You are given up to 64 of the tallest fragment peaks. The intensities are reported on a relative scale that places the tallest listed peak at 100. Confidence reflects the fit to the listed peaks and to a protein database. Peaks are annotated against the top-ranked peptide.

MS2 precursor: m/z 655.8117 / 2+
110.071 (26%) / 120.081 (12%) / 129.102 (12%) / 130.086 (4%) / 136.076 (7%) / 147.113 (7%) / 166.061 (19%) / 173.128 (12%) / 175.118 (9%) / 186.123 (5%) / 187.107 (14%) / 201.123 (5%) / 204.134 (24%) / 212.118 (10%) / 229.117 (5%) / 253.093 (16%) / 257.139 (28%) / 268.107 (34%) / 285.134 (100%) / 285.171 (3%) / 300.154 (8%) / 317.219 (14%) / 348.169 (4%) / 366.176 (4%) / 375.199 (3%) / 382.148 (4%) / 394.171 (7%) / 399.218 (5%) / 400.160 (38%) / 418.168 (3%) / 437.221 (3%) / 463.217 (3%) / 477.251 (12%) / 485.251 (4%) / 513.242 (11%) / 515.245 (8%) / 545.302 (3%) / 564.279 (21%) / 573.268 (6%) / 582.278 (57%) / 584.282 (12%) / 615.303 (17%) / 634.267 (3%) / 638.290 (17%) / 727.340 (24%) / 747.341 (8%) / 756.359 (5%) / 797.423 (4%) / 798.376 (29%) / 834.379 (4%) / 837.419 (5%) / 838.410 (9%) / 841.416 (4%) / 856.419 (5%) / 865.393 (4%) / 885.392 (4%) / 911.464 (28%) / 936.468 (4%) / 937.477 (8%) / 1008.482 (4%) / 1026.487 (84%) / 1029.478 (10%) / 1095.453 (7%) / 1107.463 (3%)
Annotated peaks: 147.11: y1 +K, 204.13: y2 +G, 317.22: y3 +L, 477.25: y4 +C(+57.02), 564.28: y5 +S, 727.34: y6 +Y, 798.38: y7 +A, 911.46: y8 +L, 1026.49: y9 +D, 582.28: y10++ +H, 285.13: b2 +FH, 400.16: b3 +D, 513.24: b4 +L, 584.28: b5 +A, 747.34: b6 +Y, 834.38: b7 +S, 129.10: y1-H2O, 130.09: y1-NH3, 186.12: y2-H2O, 187.11: y2-NH3, 1008.48: y9-H2O, 573.27: y10-H2O++, 382.15: b3-H2O, 257.14: a2, 485.25: a4, 201.12: internal DL-CO, 229.12: internal DL, 253.09: internal HD, 300.15: internal DLA, 366.18: internal HDL, 463.22: internal DLAY, 110.07: imm. H, 120.08: imm. F, 136.08: imm. Y
Peptide: FHDLAYSC(+57.02)LGK
Assignment confidence: 99%
Mods: carbamidomethylation on C8
Elemental formula: C59H87N15O17S
Calculated mass: 1309.6125 Da
Error: -2.8 ppm
Share of listed intensity explained: 73%
Backbone bonds with an ion: 10 of 10
Measured neutral mass: 1309.609 Da

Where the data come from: Experimental condition: run type: standard. The technique used to fragment the peptides was HCD. Source: synthetic peptides.